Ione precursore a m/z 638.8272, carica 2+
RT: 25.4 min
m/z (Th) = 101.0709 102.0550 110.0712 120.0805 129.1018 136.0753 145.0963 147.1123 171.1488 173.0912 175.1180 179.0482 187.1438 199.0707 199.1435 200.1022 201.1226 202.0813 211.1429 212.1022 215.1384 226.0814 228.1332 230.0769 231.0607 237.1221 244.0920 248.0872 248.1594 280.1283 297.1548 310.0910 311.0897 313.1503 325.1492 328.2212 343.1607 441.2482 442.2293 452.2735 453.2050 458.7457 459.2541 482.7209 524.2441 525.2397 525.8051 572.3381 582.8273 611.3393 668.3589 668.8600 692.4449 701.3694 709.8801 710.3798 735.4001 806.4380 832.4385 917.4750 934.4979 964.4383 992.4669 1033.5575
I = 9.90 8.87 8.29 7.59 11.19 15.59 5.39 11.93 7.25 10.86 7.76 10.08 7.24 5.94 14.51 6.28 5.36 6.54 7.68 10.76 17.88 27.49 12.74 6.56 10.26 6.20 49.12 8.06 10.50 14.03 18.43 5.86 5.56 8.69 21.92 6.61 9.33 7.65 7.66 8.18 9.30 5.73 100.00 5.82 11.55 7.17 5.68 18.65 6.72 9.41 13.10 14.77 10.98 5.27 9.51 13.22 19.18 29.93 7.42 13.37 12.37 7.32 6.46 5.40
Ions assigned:
147.1123,y1
248.1594,y2
459.2541,y4
572.3381,y5
735.4001,y6
806.4380,y7
934.4979,y8
1033.5575,y9
244.0920,b2
343.1607,b3
129.1018,y1-H2O
441.2482,y4-H2O
442.2293,y4-NH3
917.4750,y8-NH3
458.7457,y8-H2O++
226.0814,b2-H2O
325.1492,b3-H2O
453.2050,b4-H2O
524.2441,b5-H2O
102.0550,a1
200.1022,QA internal
211.1429,LP internal
212.1022,PN internal
228.1332,VQ internal
313.1503,PNT internal
101.0709,Q immonium
136.0753,Y immonium
Call: ENVQAYLPNTK
How sure: 0.99
Mods: none | Elemental formula: C56H89N15O19 | Intensity explained: 59% | Bonds covered: 8 of 10 | Observed mass: 1275.640 Da | Residues the ladder does not order: E1-N2, P8-N9

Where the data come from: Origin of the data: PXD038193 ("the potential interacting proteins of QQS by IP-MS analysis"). The sample comes from Arabidopsis thaliana. The sample: material: anthers; time: flower stage 12-15; genotype: QQS overexpression (35S:QQS-Flag); extract: anti-FLAG immunoprecipitation. The digest was prepared with trypsin. Setup: LTQ, HCD.